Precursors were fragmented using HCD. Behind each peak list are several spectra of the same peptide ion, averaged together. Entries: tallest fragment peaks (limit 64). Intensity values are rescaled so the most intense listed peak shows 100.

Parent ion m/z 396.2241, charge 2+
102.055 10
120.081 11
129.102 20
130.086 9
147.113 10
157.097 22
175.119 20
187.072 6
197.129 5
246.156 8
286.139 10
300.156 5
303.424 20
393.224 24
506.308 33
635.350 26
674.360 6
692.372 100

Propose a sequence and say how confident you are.
VGELFAR
Assignment confidence: very high

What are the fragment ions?
175.119 y1, 246.156 y2, 393.224 y3, 506.308 y4, 635.350 y5, 692.372 y6, 157.097 b2, 286.139 b3, 674.360 y6-18, 129.102 a2, 187.072 GE internal, 300.156 GEL internal, 102.055 immonium E, 120.081 immonium F